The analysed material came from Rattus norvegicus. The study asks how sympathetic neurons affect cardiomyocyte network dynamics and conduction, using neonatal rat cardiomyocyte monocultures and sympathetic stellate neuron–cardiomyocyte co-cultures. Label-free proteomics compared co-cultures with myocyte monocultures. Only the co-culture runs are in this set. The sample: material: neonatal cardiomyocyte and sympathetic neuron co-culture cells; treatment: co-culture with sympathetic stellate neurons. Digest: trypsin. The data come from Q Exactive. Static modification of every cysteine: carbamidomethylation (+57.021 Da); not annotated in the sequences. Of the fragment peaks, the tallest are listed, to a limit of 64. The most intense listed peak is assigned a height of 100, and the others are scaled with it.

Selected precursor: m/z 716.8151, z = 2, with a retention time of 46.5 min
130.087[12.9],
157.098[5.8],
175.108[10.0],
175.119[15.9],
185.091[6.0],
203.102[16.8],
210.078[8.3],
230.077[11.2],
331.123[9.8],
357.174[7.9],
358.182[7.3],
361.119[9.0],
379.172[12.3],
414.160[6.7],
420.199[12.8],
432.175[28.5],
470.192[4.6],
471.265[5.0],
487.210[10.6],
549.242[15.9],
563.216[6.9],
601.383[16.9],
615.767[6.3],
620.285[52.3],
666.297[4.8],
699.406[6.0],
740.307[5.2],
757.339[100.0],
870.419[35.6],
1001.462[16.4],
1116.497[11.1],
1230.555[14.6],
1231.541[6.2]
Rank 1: TTNDMIHAENMR (99%)
Modified residues: none; Elemental formula: C56H93N19O21S2; Calculated monoisotopic mass: 1431.6235 Da; Error: -5.5 ppm; Residues whose order the peaks leave open: N10-M11
Peak annotations:
| m/z | ion |
|---|---|
| 175.11 | a2 |
| 175.12 | y1 |
| 185.09 | b2-18 |
| 203.10 | b2 |
| 230.08 | int(ND) |
| 331.12 | int(TND) |
| 361.12 | int(NDM) |
| 379.17 | y6(2+) |
| 414.16 | b4-18 |
| 420.20 | y3 |
| 432.18 | b4 |
| 549.24 | y4 |
| 563.22 | b5 |
| 615.77 | y10(2+) |
| 620.29 | y5 |
| 666.30 | y11(2+) |
| 740.31 | y6-17 |
| 757.34 | y6 |
| 870.42 | y7 |
| 1001.46 | y8 |
| 1116.50 | y9 |
| 1230.56 | y10 |